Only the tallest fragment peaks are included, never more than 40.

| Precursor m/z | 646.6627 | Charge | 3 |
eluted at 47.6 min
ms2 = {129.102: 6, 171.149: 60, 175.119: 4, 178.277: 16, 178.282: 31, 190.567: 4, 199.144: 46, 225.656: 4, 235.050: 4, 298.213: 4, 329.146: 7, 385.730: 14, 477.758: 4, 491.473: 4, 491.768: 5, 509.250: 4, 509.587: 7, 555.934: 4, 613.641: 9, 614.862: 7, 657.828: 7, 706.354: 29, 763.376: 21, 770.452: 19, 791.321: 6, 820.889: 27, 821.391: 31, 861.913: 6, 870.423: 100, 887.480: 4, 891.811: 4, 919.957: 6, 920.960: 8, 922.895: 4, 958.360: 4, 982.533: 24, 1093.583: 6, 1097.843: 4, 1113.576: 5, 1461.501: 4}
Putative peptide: VVVDNPSNMPDPQKIER
Posterior probability: 0.99
Elemental formula: C82H136N24O28S | Calculated monoisotopic mass: 1936.9677 Da | Share of listed intensity explained: 75% | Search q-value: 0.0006 | Source protein: Elongation factor 4 (lepA, P37949) | Precursor neutral mass: 1936.966 Da | Residues whose order the peaks leave open: S7-N8, P10-D11, P12-E16
Ions assigned: y15++ (870.423); a2 (171.149); b2 (199.144); y14++ M+1 (821.391); y12++ (706.354); y14++ (820.889); y8 (982.533); y13++ (763.376); y6 (770.452); y6++ (385.730); y16+++ (613.641); y11++ (657.828); int VDN (329.146); y16++ (919.957); y15-NH3++ (861.913); y8++ (491.768); y9 (1113.576); b3 (298.213); y1 (175.119)

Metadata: Sample from Bacillus subtilis subsp. subtilis str. 168. Conditions of this sample: strain: 168; material: cells, soluble proteome; treatment: in-cell crosslinking with DSSO; extract: crosslinked peptides enriched by cation exchange and size exclusion chromatography. The digestion used trypsin. MS instrument: Orbitrap Fusion Lumos.